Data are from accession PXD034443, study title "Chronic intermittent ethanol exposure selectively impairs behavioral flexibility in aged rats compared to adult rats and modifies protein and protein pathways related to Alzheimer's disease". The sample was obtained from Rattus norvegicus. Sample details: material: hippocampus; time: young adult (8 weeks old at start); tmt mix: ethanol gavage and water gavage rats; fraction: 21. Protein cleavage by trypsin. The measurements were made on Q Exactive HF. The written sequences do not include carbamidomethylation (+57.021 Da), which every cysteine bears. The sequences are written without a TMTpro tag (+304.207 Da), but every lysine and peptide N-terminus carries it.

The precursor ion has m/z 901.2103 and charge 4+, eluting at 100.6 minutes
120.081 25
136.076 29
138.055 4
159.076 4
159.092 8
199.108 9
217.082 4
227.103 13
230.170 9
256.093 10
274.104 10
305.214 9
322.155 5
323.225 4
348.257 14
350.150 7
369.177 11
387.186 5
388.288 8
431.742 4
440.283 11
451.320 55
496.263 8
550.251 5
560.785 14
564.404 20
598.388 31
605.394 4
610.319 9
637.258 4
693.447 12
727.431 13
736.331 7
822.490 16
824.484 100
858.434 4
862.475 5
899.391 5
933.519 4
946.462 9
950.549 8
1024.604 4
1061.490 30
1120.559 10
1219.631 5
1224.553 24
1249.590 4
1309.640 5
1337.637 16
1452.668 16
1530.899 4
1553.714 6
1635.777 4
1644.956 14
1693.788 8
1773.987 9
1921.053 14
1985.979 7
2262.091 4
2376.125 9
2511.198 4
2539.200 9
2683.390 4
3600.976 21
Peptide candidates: {"DDSYRPIVDYIDTQFENYLQEELK": "very likely, 90%"}
Modifications: only the fixed ones
Elemental formula: C150[13C]14H247N33[15N]4O53
Calculated mass: 3600.8121 Da
Protein match: Septin-8 (Septin8, B0BNF1)
Position in protein: 114-137
Organism: Rattus norvegicus
Order taken from the database: D1-Q14, F15-E16
Ions assigned: 451.320 = y1+ | 136.076 = imm(Y) | 120.081 = imm(F) | 564.404 = y2+ | 822.490 = y4+ | 693.447 = y3+ | 2376.125 = b17+ | 305.214 = tag ion | 2539.200 = b18+ | 950.549 = y5+ | 1985.979 = b14+ | 2262.091 = b16+ | 933.519 = y5-NH3+ | 2511.198 = a18+